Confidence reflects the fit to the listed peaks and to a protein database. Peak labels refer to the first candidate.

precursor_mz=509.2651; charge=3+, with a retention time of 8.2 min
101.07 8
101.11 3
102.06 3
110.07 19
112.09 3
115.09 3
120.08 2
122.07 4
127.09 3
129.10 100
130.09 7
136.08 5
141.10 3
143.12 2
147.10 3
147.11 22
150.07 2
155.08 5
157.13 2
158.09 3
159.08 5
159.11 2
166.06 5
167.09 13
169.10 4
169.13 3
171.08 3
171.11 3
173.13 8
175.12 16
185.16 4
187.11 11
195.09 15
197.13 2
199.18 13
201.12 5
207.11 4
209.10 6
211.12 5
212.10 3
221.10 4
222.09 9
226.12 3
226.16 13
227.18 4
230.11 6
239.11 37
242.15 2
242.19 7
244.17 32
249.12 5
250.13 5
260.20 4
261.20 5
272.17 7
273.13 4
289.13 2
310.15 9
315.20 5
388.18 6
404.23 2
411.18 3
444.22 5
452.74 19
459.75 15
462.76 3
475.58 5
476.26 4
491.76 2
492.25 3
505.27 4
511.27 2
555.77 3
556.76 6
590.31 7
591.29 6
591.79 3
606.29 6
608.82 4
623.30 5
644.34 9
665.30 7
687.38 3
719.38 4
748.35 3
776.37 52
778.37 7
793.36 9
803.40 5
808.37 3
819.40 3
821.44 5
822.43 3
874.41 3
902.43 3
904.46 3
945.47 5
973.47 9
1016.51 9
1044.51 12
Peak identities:
y1: 147.11
y2: 244.17
y3: 315.20
y9(2+): 462.76
y11(2+): 608.82
y12(2+): 644.34
y13(3+): 475.58
b2: 239.11
b3: 310.15
b10(2+): 556.76
b11(2+): 606.29
y1-18: 129.10
y1-17: 130.09
y2-18: 226.16
b2-18: 221.10
a2: 211.12
int PGA: 226.12
int AVA: 242.15
K immonium: 101.11
E immonium: 102.06
H immonium: 110.07
R-17 immonium: 112.09
Y immonium: 136.08
Candidate: THAYEERPGAVAPK (secure)
Intensity explained: 40% | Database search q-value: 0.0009 | Order taken from the database: Y4-E5, E6-A10

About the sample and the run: The sample material stems from Chlamydomonas reinhardtii. Sample details: strain: 21gr (CC-1690, mt+); genotype: wild type; material: cilia. Proteolysis: trypsin. The instrument was Q Exactive HF, and the fragmentation method was HCD.